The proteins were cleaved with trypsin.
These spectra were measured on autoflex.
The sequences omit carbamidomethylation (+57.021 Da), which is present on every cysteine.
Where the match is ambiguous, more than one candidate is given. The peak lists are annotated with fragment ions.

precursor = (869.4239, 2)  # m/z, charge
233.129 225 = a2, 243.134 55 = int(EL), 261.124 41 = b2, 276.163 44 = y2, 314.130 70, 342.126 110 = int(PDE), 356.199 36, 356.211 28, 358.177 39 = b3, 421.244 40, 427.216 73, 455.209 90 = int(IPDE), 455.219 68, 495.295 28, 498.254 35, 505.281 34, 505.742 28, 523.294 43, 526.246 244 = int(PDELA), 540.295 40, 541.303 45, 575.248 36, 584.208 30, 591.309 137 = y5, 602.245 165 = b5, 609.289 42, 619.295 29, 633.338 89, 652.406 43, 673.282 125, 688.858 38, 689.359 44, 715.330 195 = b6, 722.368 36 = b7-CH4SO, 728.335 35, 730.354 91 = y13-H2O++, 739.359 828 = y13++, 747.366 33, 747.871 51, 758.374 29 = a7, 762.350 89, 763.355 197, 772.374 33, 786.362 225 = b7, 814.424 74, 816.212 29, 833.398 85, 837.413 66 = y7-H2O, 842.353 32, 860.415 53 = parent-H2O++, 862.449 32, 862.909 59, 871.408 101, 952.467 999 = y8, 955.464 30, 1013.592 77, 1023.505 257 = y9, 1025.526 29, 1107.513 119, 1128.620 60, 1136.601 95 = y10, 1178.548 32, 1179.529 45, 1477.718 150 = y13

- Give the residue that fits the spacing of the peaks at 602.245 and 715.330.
  gap=113.085; residue=leucine or isoleucine (L/I); residue mass=113.084

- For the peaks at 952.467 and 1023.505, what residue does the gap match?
  The distance between the peaks is 71.038, which fits the residue mass of alanine (A), 71.037.

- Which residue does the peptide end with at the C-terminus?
  R, arginine.

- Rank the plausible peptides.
  M[+15.9949]IPDELAPTYSLDTR
Match probability: 0.99

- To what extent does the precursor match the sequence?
  With a calculated m/z of 869.4218, the error comes to +2.4 ppm.

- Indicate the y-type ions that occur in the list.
  y2, y5, y8, y9, y10 and y13.

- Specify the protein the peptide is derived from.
  Echinoderm microtubule-associated protein-like 2 (EML2, O95834), residues 33 to 47.

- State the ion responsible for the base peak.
  The identity of the m/z 952.467 peak is y8: the last 8 residues (PTYSLDTR), charge 1+.